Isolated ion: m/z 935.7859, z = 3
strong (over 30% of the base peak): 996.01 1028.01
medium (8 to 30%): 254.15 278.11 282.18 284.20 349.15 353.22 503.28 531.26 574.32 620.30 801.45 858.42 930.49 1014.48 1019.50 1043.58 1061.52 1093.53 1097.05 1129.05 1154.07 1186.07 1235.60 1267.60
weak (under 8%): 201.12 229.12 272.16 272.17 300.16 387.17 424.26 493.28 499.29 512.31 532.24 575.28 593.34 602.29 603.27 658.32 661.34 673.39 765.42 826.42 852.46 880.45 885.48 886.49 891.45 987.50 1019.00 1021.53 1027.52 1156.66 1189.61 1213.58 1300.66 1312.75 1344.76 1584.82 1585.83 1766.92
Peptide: ASIYNAMPLEGVM[Oxidation]ALVDFMREFER
Reliability: good
Alternative assignments: ASIYNAMPLEGVMALVDFM[Oxidation]REFER [speculative]
Positional isomers that this scan does not fully resolve.
Formula: C124H193N31O37S3; Monoisotopic mass: 2804.3336 Da; Error: +0.8 ppm; Bond coverage: 7 of 23; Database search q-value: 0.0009; Protein: Phosphoserine aminotransferase (serC, Q0KDI3); Protein's organism: Cupriavidus necator; Measured neutral mass: 2804.336 Da; Stretches of unproven order: A1-I3, P8-E10, G11-D17, F18-R24
Marked peaks (best match):
1028.01,y17(2+)
996.01,y17-CH4SO(2+)
1093.53,y18(2+)
1186.07,y20(2+)
254.15,b3-H2O
1061.52,y18-CH4SO(2+)
1129.05,y19(2+)
349.15,YNA internal
1097.05,y19-CH4SO(2+)
1014.48,y7
1154.07,y20-CH4SO(2+)
284.20,ALV internal
1267.60,y21(2+)
278.11,YN internal
620.30,b6
1235.60,y21-CH4SO(2+)
858.42,y14(2+)
1019.50,y17-NH3(2+)
531.26,b5-H2O
201.12,SI internal
532.24,b5-NH3
603.27,b6-NH3
826.42,y14-CH4SO(2+)
272.16,b3
602.29,b6-H2O
1019.00,y17-H2O(2+)
300.16,LEG internal

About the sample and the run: The origin of the sample is Cupriavidus necator H16. Conditions of this sample: strain: H16 (DSM 428); genome: GCA_000009285.2; material: whole cells; setting: chemostat steady state; medium: minimal medium, ammonium limitation (fructose carbon source); dilution rate: 0.20 per hour. Digestion protease: trypsin. These are HCD spectra acquired on Q Exactive HF.